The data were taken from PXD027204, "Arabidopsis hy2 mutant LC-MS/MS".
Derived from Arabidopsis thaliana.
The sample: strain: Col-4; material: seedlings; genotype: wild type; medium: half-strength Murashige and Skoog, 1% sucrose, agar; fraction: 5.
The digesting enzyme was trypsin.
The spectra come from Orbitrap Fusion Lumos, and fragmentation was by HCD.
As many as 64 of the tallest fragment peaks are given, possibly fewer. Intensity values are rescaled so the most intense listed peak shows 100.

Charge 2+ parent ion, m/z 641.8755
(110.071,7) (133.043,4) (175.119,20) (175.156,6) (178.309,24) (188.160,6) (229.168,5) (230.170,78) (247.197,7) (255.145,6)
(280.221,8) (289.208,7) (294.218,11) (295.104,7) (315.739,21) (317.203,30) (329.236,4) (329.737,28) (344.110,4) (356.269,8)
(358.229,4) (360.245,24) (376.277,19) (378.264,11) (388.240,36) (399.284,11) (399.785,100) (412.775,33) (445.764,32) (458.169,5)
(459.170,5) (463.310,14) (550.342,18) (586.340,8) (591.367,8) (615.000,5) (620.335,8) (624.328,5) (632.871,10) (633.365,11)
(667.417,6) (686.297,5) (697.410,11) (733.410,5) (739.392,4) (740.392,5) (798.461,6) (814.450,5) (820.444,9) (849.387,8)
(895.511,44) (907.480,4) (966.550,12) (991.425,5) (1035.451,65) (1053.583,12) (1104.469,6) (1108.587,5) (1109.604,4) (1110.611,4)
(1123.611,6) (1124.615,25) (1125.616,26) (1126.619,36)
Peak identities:
m/z 376.277: y(1)
m/z 463.310: y(2)
m/z 550.342: y(3)
m/z 697.410: y(4)
m/z 798.461: y(5)
m/z 895.511: y(6)
m/z 966.550: y(7)
m/z 317.203: b(1)
m/z 388.240: b(2)
m/z 586.340: b(4)
m/z 733.410: b(5)
m/z 820.444: b(6)
m/z 907.480: b(7)
m/z 289.208: a(1)
m/z 360.245: a(2)
m/z 632.871: p-H2O^2
m/z 633.365: p-NH3^2
m/z 230.170: tag ion
First choice: [TMT6plex]-SAPTFSSK[TMT6plex] - near certain, 99%
Modifications: a TMT 6/10/11-plex tag on the N-terminus and a TMT 6/10/11-plex tag on K8
Chemical formula: C52[13C]8H97N11[15N]2O17
Cleavages seen: 7 of 7